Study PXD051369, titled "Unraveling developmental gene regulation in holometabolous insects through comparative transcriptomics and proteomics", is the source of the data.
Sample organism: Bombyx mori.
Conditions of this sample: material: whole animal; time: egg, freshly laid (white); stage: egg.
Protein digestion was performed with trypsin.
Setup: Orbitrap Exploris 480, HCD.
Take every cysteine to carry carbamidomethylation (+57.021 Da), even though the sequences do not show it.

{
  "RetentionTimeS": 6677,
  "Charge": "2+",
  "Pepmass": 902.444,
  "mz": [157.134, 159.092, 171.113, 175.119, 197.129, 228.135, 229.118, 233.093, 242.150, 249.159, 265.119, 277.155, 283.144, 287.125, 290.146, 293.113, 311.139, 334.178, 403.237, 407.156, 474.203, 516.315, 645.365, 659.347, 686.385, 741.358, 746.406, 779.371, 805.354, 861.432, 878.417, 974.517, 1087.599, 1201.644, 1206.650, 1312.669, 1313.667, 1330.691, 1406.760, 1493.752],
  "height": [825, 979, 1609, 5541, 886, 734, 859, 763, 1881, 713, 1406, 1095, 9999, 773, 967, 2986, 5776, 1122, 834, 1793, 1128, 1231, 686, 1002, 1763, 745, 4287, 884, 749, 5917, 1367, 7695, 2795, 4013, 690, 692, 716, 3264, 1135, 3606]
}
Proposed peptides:
1. YFYENLLDTELLDR (confidence 0.99)
Mods: none; Molecular formula: C83H122N18O27; Calculated mass: 1802.8727 Da; Matched intensity: 76%; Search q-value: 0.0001; Protein match: Proteasome-associated protein ECM29-like protein (A0A8R2R823); Species: Bombyx mori; Observed mass: 1802.873 Da; Order not fixed by the main ion series: Y1-F2, T9-E10
Assigned peaks:
m/z 283.14: a2
m/z 974.52: y8
m/z 861.43: y7
m/z 311.14: b2
m/z 175.12: y1
m/z 746.41: y6
m/z 1201.64: y10
m/z 1493.75: y12
m/z 1330.69: y11
m/z 293.11: int. YE
m/z 1087.60: y9
m/z 407.16: int. YEN
m/z 265.12: int. YE-CO
m/z 516.32: y4
m/z 474.20: b3
m/z 290.15: y2
m/z 229.12: int. LD
m/z 228.14: int. NL
m/z 1313.67: y11-NH3
m/z 1312.67: y11-H2O